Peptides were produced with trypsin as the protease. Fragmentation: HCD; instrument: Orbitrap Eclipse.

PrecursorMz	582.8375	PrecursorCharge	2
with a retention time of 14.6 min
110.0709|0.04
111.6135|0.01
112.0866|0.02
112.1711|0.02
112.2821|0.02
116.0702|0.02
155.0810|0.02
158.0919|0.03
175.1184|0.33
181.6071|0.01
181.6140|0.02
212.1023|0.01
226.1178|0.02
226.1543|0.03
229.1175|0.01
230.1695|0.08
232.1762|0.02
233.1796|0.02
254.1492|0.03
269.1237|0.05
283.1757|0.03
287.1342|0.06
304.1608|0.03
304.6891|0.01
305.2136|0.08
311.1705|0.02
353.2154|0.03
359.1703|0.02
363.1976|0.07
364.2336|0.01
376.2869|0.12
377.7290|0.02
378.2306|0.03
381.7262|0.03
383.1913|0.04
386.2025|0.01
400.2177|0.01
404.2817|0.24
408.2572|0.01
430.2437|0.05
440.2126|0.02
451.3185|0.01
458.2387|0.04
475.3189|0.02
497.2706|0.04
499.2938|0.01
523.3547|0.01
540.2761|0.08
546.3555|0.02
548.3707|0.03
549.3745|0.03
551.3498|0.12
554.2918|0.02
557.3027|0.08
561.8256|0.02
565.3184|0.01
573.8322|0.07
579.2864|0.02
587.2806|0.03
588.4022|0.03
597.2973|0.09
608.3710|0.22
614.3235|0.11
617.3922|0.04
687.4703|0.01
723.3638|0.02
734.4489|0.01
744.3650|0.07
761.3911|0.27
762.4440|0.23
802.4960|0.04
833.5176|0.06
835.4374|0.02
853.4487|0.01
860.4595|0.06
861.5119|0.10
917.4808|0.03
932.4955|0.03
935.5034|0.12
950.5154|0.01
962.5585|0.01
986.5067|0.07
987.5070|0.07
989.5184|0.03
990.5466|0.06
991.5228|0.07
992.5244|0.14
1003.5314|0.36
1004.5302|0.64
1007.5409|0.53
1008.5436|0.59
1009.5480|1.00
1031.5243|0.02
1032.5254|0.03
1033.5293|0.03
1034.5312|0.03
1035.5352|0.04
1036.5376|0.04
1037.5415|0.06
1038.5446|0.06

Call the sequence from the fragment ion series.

The precursor sits at m/z 582.8375 with charge 2+, so the neutral mass is 1163.660 Da.

y ladder as read from the C-terminus, with water plus a proton (19.018) as the base:
y1 175.1184: +156.1006 = R
y2 304.1608: +129.0424 = E
y? 557.3027: +253.1419 = perhaps P + R (order unknown)
y? 614.3235: +57.0208 = G
y? 761.3911: +147.0676 = F
Going from the last y ion to the whole peptide (MH+): 403.28 = V with the terminal +304.21

With a proton (1.007) as the starting point, the b ladder from the N-terminus reads:
b1 404.2817: +403.2744 = V with the terminal +304.21
b2 551.3498: +147.0681 = F
b3 608.3710: +57.0212 = G
b5 762.4440: +154.0730 = perhaps G + P (order unknown)
b6 861.5119: +99.0679 = V
b7 990.5466: +129.0347 = E
Remaining mass between the last b ion and MH+ - H2O: 156.11 = R

Putting the steps together: (tmtpro)-VFG<gap 154.0730>VER. This is not a full sequence.

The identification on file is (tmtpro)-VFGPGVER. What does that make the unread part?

154.0730: PG, 154.074 by calculation
The peptide's calculated mass is 1163.662 Da.

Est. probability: 99%
Peaks accounted for: [(175.1184, "y(1)"), (761.3911, "y(7)"), (404.2817, "b(1)"), (762.4440, "b(5)"), (608.3710, "b(3)"), (551.3498, "b(2)"), (376.2869, "a(1)"), (614.3235, "y(6)"), (861.5119, "b(6)"), (597.2973, "y(6)-NH3"), (557.3027, "y(5)"), (540.2761, "y(5)-NH3"), (305.2136, "whole tag"), (744.3650, "y(7)-NH3"), (573.8322, "p-H2O 2+"), (990.5466, "b(7)"), (833.5176, "a(6)"), (287.1342, "y(2)-NH3"), (383.1913, "int(PGVE)"), (158.0919, "y(1)-NH3"), (304.1608, "y(2)"), (254.1492, "int(PGV)"), (359.1703, "int(FGPG)"), (311.1705, "int(GPGV)"), (112.0866, "imm. R-NH3"), (734.4489, "a(5)"), (212.1023, "int(GPG)"), (386.2025, "y(3)-NH3"), (962.5585, "a(7)"), (523.3547, "a(2)")]